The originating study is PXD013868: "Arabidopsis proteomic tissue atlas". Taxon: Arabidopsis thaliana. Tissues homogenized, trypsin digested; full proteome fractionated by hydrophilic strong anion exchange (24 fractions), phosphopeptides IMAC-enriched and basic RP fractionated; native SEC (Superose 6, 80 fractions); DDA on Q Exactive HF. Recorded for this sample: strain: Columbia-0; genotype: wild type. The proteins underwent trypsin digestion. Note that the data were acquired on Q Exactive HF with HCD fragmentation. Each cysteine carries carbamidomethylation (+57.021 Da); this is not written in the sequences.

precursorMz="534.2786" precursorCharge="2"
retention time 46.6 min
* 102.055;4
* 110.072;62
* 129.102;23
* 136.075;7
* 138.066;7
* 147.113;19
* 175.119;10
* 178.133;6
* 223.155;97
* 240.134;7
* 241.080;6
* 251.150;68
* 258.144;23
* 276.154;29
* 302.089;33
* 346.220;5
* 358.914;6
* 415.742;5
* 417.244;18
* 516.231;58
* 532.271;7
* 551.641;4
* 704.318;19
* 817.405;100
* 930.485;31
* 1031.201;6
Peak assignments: 175.119 = y(1) +R, 417.244 = y(3) +LE, 532.271 = y(4) +D, 704.318 = y(6) +GD, 817.405 = y(7) +L, 930.485 = y(8) +I, 251.150 = b(2) +HI, 346.220 = b(3)-18, 223.155 = a(2), 102.055 = imm(E), 110.072 = imm(H)
Potential peptides:
* HILGDDLER [near certain]
PTMs: none | Chemical formula: C45H74N14O16 | Error: +1.8 ppm | Bonds covered: 6 of 8 | Order taken from the database: G4-D5, L7-E8